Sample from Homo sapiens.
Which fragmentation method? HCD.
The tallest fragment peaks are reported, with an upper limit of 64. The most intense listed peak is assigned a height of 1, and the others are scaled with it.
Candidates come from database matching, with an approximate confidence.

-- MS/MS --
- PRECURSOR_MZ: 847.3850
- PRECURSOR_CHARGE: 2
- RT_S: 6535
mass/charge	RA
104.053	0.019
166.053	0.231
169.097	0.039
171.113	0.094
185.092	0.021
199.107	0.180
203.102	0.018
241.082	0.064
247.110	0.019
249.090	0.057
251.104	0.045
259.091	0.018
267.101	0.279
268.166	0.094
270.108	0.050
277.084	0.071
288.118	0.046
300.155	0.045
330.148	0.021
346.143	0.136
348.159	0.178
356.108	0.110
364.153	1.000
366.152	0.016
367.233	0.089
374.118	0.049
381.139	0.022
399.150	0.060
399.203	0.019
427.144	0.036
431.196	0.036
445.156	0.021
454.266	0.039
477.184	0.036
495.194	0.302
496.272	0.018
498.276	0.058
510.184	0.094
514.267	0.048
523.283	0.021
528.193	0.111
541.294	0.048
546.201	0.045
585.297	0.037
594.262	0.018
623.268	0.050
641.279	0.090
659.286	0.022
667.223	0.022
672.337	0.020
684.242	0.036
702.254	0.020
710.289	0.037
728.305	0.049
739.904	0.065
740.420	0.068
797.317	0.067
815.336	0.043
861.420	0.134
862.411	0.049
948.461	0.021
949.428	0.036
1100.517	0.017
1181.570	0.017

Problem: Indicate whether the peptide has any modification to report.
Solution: Yes, the following: oxidation on M16.

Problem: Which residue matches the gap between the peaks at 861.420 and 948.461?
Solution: Delta = 87.041; match: serine (S) (residue mass 87.032).

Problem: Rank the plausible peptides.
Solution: EEDATLSSPAVVMPTM(ox) - 99%

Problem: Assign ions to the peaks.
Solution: 166.053 (y1 +M(ox)), 267.101 (y2 +T), 364.153 (y3 +P), 495.194 (y4 +M), 594.262 (y5 +V), 861.420 (y8 +PAV), 948.461 (y9 +S), 259.091 (b2 +EE), 374.118 (b3 +D), 445.156 (b4 +A), 546.201 (b5 +T), 659.286 (b6 +L), 1100.517 (b11), 203.102 (y2-64), 249.090 (y2-18), 300.155 (y3-64), 346.143 (y3-18), 431.196 (y4-64), 477.184 (y4-18), 241.082 (b2-18), 356.108 (b3-18), 427.144 (b4-18), 528.193 (b5-18), 641.279 (b6-18), 728.305 (b7-18), 815.336 (b8-18), 1181.570 (b12-18), 169.097 (internal PA), 171.113 (internal AV), 185.092 (internal SP), 199.107 (internal PT), 268.166 (internal PAV), 270.108 (internal DAT-18), 288.118 (internal DAT), 330.148 (internal MPT), 367.233 (internal PAVV), 498.276 (internal PAVVM), 104.053 (Imm-M)

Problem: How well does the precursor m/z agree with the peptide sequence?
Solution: theoretical_mz=847.3866; error=-1.9 ppm.

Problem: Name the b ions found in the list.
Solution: b2, b3, b4, b5, b6 and b11.